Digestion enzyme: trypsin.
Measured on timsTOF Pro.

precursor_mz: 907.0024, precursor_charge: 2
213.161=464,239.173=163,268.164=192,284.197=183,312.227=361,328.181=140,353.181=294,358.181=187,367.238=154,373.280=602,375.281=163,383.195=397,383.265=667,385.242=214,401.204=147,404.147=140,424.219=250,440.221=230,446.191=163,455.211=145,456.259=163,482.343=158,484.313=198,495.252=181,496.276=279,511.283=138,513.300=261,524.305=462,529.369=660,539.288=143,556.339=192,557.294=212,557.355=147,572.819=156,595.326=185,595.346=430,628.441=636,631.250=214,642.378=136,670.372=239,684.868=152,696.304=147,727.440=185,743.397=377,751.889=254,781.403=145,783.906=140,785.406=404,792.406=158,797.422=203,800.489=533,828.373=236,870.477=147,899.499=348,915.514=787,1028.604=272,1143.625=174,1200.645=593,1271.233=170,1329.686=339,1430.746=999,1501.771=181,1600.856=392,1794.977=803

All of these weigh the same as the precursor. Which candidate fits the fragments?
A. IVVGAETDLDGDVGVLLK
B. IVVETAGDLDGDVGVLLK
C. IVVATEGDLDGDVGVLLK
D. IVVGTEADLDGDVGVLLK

Pick C, IVVATEGDLDGDVGVLLK.

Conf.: 0.99
Peak annotations: 213.161 b2 | 312.227 b3 | 373.280 y3 | 383.265 b4 | 401.204 internal-VATE | 484.313 b5 | 529.369 y5 | 595.346 b6-H2O | 628.441 y6 | 642.378 a7 | 670.372 b7 | 785.406 b8 | 792.406 y16-NH3^2 | 800.489 y8 | 915.514 y9 | 1028.604 y10 | 1143.625 y11 | 1200.645 y12 | 1329.686 y13 | 1430.746 y14 | 1501.771 y15 | 1600.856 y16